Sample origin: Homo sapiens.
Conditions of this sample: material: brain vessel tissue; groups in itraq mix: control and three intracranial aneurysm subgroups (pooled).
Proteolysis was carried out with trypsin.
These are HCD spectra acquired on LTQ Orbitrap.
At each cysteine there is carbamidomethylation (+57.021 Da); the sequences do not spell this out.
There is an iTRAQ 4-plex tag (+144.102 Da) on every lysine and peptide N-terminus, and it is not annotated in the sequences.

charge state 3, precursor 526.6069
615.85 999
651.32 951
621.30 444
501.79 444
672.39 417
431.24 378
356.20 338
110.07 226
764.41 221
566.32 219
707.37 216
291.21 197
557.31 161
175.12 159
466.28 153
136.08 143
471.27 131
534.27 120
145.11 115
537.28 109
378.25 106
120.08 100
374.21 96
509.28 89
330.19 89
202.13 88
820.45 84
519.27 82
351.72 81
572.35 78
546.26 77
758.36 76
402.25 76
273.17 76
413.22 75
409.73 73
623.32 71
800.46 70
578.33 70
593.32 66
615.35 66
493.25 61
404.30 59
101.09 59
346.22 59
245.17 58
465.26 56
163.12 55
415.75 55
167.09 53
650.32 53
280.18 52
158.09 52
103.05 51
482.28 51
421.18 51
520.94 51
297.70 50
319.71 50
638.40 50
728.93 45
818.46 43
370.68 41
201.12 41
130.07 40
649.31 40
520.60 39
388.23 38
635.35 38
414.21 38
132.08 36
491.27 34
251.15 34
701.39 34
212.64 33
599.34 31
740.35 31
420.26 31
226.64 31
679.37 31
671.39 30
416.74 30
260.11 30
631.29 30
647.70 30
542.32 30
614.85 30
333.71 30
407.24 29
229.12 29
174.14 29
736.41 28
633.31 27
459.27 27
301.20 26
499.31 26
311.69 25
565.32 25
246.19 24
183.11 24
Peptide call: WYVNLHSLMDR
How sure: high
Mods: only the fixed ones | Molecular formula: C69[13C]3H108N19[15N]O18S | Calculated monoisotopic mass: 1576.7942 Da | Bonds covered: 7 of 10 | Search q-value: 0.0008 | Species: Homo sapiens | Observed mass: 1576.799 Da | Order not fixed by the main ion series: W1-V3, M9-D10
Assigned peaks: 175.12 y1+, 421.18 y3+, 534.27 y4+, 621.30 y5+, 758.36 y6+, 493.25 y8++, 593.32 b3+, 707.37 b4+, 820.45 b5+, 158.09 y1-NH3+, 740.35 y6-H2O+, 370.68 y6-H2O++, 565.32 a3+, 679.37 a4+, 520.60 parent-H2O+++, 520.94 parent-NH3+++, 110.07 imm H, 136.08 imm Y, 145.11 cleaved tag